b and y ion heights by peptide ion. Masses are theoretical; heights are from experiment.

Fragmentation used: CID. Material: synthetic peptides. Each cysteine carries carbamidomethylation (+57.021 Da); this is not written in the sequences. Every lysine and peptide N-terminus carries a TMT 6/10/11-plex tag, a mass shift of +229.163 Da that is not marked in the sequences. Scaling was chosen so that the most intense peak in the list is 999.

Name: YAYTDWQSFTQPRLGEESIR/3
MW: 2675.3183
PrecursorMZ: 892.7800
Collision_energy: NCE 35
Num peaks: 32
375.24 60 y3
393.23 70 b1
464.27 70 b2
504.28 90 y4
528.79 30 y9²⁺
592.82 10 y10²⁺
627.33 70 b3
643.35 30 y11²⁺
690.34 40 y6
716.88 40 y12²⁺
728.38 40 b4
760.40 30 y13²⁺
803.43 50 y7
824.43 30 y14²⁺
843.41 629 b5
917.47 999 y15²⁺
937.46 30 b13²⁺
974.98 50 y16²⁺
1022.51 40 b15²⁺
1025.50 80 y17²⁺
1029.49 60 b6
1056.58 20 y9
1087.03 190 b16²⁺
1107.03 150 y18²⁺
1142.55 250 y19²⁺
1151.55 180 b17²⁺
1157.55 50 b7
1195.07 100 b18²⁺
1244.58 40 b8
1251.61 130 b19²⁺
1492.69 10 b10
1620.75 10 b11

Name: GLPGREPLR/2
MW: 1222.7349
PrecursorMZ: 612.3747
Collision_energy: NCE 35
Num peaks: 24
175.12 111 y1
257.65 25 y4²⁺
287.19 247 b1
288.20 99 y2
335.70 12 y5²⁺
355.73 99 b5²⁺
364.21 12 y6²⁺
385.26 999 y3
400.28 506 b2
412.74 62 y7²⁺
420.25 173 b6²⁺
468.78 321 b7²⁺
497.33 62 b3
514.30 148 y4
525.32 345 b8²⁺
554.35 136 b4
670.40 37 y5
710.45 222 b5
727.42 49 y6
824.47 333 y7
839.49 999 b6
936.55 37 b7
937.56 136 y8
1049.63 555 b8

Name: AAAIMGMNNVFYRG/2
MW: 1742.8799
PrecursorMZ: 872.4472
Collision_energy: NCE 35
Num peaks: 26
301.21 270 b1
372.24 490 b2
395.20 40 y3
443.28 809 b3
529.25 20 y9²⁺
542.27 140 y4
556.37 749 b4
641.34 70 y5
686.83 20 y12²⁺
687.41 470 b5
722.35 10 y13²⁺
744.43 360 b6
755.38 90 y6
834.93 410 b13²⁺
875.47 70 b7
989.51 120 b8
1000.47 150 y8
1057.49 849 y9
1103.55 220 b9
1188.53 999 y10
1202.62 230 b10
1301.61 440 y11
1349.69 120 b11
1372.65 370 y12
1443.69 420 y13
1512.75 30 b12

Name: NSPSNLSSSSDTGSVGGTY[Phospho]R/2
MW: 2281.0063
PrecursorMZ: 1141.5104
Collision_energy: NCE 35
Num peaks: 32
344.21 20 b1
431.25 40 b2
576.22 30 y4
615.33 20 b4
633.24 70 y5
729.37 50 b5
732.31 30 y6
819.34 30 y7
842.46 80 b6
876.36 30 y8
877.87 20 y17²⁺
929.49 70 b7
969.91 10 y19²⁺
977.41 320 y9
1016.52 60 b8
1092.44 999 y10
1103.55 50 b9
1179.47 30 y11
1190.59 20 b10
1266.50 40 y12
1305.61 350 b11
1353.53 40 y13
1406.66 30 b12
1440.56 50 y14
1463.68 30 b13
1550.71 50 b14
1553.65 30 y15
1649.78 60 b15
1706.80 20 b16
1754.72 20 y17
1851.78 50 y18
1938.81 10 y19

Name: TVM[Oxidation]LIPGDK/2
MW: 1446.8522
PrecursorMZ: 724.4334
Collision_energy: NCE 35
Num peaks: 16
331.22 80 b1
376.28 480 y1
430.29 110 b2
491.30 30 y2
548.32 30 y3
559.33 50 y8²⁺
577.32 80 b3
645.38 999 y4
690.41 210 b4
758.46 130 y5
803.49 480 b5
871.55 70 y6
957.56 20 b7
1018.58 60 y7
1072.59 230 b8
1117.65 30 y8

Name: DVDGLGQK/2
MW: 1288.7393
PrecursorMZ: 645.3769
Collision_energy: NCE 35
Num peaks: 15
345.20 150 b1
376.28 170 y1
444.27 100 b2
473.28 30 y7²⁺
504.33 60 y2
559.29 999 b3
561.36 280 y3
616.31 100 b4
674.44 40 y4
729.40 140 b5
731.46 959 y5
786.42 50 b6
846.49 120 y6
914.48 70 b7
945.56 130 y7

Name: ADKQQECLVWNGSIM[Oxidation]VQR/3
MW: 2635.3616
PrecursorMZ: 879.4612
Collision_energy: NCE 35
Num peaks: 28
301.21 20 b1
387.25 10 b3²⁺
416.23 40 b2
515.31 20 b5²⁺
549.28 10 y4
579.83 20 b6²⁺
603.31 20 y10²⁺
659.85 30 y11²⁺
716.39 150 b8²⁺
749.40 20 y6
765.92 150 b9²⁺
773.49 30 b3
804.39 50 y13²⁺
806.42 50 y7
858.96 999 b10²⁺
868.42 40 y14²⁺
915.98 40 b11²⁺
920.46 60 y8
944.49 20 b12²⁺
988.01 20 b13²⁺
1029.61 20 b5
1044.55 30 b14²⁺
1106.54 50 y9
1168.59 70 y17²⁺
1205.61 20 y10
1231.63 20 b17²⁺
1431.77 10 b8
1530.84 10 b9

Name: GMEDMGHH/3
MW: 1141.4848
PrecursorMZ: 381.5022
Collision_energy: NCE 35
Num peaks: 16
156.08 520 y1
175.58 42 y3²⁺
241.10 687 y4²⁺
287.19 83 b1
293.14 62 y2
298.62 520 y5²⁺
350.16 937 y3
363.14 125 y6²⁺
418.23 624 b2
428.66 125 y7²⁺
481.20 416 y4
494.21 458 b7²⁺
547.27 479 b3
596.22 375 y5
662.30 999 b4
725.27 21 y6

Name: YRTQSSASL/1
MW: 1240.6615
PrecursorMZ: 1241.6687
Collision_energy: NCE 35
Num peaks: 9
393.23 140 b1
549.33 360 b2
650.38 170 b3
778.44 260 b4
849.44 240 y8
865.47 230 b5
952.50 110 b6
1023.54 380 b7
1110.57 999 b8

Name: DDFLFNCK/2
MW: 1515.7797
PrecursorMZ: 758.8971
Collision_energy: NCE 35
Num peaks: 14
345.20 260 b1
376.28 120 y1
460.22 999 b2
536.31 220 y2
607.29 360 b3
650.35 370 y3
720.38 370 b4
797.42 529 y4
867.45 260 b5
910.50 280 y5
981.49 170 b6
1057.57 859 y6
1141.52 60 b7
1172.60 240 y7

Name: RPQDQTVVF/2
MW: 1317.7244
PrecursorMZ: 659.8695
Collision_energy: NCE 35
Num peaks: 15
265.15 30 y2
364.22 230 y3
386.27 50 b1
427.74 30 b5²⁺
478.26 250 b6²⁺
527.80 839 b7²⁺
577.33 999 b8²⁺
593.33 30 y5
611.38 20 b3
726.41 230 b4
854.47 20 b5
933.47 30 y8
955.52 40 b6
1054.58 130 b7
1153.65 20 b8